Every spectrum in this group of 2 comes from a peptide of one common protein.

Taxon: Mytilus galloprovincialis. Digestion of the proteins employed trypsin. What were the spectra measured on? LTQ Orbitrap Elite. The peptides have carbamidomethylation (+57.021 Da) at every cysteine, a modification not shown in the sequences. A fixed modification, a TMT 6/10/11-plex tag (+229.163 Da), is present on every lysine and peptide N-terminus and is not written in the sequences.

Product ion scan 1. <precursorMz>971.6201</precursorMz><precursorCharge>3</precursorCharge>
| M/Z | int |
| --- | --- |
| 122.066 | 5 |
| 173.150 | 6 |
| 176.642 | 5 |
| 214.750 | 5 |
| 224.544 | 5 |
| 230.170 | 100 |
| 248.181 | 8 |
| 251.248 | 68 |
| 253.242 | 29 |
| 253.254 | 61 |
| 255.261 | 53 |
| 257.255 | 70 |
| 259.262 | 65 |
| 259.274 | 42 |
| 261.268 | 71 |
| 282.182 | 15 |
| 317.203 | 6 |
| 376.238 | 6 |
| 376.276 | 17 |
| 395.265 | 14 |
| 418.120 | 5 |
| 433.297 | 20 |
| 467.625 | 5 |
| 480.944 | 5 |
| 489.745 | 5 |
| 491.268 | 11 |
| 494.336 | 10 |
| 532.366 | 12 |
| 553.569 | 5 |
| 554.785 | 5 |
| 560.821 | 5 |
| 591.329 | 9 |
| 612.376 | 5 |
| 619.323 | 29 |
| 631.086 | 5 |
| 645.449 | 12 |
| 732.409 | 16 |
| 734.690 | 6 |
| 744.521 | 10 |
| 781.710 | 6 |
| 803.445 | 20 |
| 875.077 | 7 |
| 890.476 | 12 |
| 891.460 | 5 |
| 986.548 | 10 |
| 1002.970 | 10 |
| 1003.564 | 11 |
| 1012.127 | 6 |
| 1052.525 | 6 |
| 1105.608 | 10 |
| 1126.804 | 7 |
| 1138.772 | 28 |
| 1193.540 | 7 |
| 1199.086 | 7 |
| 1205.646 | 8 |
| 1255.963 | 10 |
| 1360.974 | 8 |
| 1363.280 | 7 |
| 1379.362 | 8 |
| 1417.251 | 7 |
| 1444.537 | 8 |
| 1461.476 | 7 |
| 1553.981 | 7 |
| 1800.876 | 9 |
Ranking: {"SSSQIASITLTVKPALLVIVGK": "99%"}
Ions assigned: 376.276: y1; 433.297: y2; 532.366: y3; 645.449: y4; 744.521: y5; 1138.772: y9; 317.203: b1; 491.268: b3; 619.323: b4; 732.409: b5; 803.445: b6; 890.476: b7; 1003.564: b8; 376.238: a2; 591.329: a4; 282.182: internal-PAL; 395.265: internal-PALL; 494.336: internal-PALLV; 230.170: tag ion

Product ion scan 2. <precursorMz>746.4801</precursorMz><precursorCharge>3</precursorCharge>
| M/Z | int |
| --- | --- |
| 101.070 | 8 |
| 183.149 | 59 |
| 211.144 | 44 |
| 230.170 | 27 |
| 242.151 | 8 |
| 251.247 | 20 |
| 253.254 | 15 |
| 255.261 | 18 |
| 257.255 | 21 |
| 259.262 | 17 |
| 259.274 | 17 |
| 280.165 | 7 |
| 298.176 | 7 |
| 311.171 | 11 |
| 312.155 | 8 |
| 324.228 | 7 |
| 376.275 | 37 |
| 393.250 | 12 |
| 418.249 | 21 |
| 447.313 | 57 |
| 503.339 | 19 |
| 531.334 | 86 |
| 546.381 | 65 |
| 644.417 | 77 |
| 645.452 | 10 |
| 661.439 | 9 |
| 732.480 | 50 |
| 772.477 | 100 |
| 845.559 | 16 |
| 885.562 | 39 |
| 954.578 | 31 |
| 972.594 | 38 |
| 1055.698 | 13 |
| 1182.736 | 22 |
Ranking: {"TSIIQLSPLPLLSVVAK": "99%"}
Ions assigned: 376.275: y1; 447.313: y2; 546.381: y3; 645.452: y4; 732.480: y5; 845.559: y6; 1055.698: y8; 418.249: b2; 531.334: b3; 644.417: b4; 772.477: b5; 885.562: b6; 972.594: b7; 1182.736: b9; 954.578: b7-H2O; 503.339: a3; 183.149: internal-PL-CO; 211.144: internal-PL; 242.151: internal-IQ; 280.165: internal-LSP-H2O; 298.176: internal-LSP; 324.228: internal-LPL; 101.070: immonium Q; 230.170: tag ion

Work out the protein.
Obscurin-RhoGEF (MGAL_10B050380, A0A8B6D3Z8).